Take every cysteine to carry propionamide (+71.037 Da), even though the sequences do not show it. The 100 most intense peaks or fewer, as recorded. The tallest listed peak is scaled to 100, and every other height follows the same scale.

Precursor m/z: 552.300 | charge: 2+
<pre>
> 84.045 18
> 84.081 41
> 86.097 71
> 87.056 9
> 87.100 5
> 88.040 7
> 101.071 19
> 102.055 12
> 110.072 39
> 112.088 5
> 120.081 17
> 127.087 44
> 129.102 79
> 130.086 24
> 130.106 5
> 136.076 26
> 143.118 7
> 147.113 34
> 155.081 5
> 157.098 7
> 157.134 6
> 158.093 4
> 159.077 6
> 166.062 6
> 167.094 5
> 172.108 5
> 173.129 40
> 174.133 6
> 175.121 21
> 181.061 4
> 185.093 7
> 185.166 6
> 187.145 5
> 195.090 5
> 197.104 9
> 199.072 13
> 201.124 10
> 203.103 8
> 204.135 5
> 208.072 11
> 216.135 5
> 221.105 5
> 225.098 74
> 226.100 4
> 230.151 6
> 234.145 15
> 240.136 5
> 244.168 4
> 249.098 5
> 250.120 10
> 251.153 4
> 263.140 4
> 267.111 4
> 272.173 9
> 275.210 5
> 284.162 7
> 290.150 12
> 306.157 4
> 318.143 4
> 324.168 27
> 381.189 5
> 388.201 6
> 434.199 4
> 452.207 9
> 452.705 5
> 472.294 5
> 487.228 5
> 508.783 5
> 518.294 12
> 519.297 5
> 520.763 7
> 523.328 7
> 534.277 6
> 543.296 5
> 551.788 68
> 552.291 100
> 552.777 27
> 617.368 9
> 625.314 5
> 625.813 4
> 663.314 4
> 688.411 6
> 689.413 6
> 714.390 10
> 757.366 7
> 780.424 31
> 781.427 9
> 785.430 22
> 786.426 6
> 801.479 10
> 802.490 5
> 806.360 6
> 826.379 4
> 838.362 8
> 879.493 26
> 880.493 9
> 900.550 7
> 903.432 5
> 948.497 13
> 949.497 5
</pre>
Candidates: {"SHVYVGNISK": "99%"}
Modifications: none
Elemental formula: C49H78N14O15
Cleavages seen: 8 of 9
Protein match: Little elongation complex subunit 1 (ICE1, Q9Y2F5)
Residues: 1935-1944
Taxon: Homo sapiens
Annotated peaks:
84.08 → imm K-NH3
86.10 → imm L/I
87.06 → imm N
87.10 → imm L/I isotope
110.07 → imm H
129.10 → y1-H2O
130.09 → y1-NH3
130.11 → y1-H2O isotope
136.08 → imm Y
147.11 → y1
197.10 → a2
216.14 → y2-H2O
225.10 → b2
226.10 → b2 isotope
234.15 → y2
306.16 → b3-H2O
324.17 → b3
487.23 → b4
508.78 → y9^2
518.29 → y5
519.30 → y5 isotope
543.30 → prec-H2O^2
617.37 → y6
625.31 → b6-H2O
757.37 → b7
780.42 → y7
781.43 → y7 isotope
879.49 → y8
880.49 → y8 isotope

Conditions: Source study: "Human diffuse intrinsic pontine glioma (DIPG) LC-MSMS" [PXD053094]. The biological source of the sample is Homo sapiens. Digestion enzyme: trypsin. Acquired on Q Exactive HF with HCD.